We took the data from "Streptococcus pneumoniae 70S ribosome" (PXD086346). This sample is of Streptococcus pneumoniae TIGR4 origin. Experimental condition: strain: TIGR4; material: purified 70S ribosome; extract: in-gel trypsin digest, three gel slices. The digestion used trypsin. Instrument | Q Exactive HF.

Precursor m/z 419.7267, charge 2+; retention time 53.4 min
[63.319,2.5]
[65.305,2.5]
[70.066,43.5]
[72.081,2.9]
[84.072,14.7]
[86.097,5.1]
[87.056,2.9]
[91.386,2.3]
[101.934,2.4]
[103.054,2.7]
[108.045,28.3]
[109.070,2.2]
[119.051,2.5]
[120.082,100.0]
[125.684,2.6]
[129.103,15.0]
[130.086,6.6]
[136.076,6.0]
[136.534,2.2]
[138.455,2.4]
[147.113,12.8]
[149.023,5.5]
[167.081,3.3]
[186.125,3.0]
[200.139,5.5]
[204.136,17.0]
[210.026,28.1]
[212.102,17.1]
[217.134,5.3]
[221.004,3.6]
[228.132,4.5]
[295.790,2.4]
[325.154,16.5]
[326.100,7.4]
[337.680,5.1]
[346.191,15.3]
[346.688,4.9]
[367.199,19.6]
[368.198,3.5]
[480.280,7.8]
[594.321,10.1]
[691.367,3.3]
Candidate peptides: {"FPNLYGK": "99%"}
Modified residues: none
Chemical formula: C41H59N9O10
Precursor mass error: +0.4 ppm
Share of listed intensity explained: 68%
Bonds covered: 6 of 6
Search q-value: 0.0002
Residues the ladder does not order: none
Fragment assignments:
| m/z | ion |
|---|---|
| 70.066 | imm P |
| 86.097 | imm L/I |
| 87.056 | imm N |
| 120.082 | imm F |
| 129.103 | y1-H2O |
| 130.086 | y1-NH3 |
| 136.076 | imm Y |
| 147.113 | y1 |
| 186.125 | y2-H2O |
| 200.139 | int(NL-CO) |
| 204.136 | y2 |
| 212.102 | int(PN) |
| 217.134 | a2 |
| 228.132 | int(NL) |
| 337.680 | y6-NH3++ |
| 346.191 | y6++ |
| 367.199 | y3 |
| 480.280 | y4 |
| 594.321 | y5 |
| 691.367 | y6 |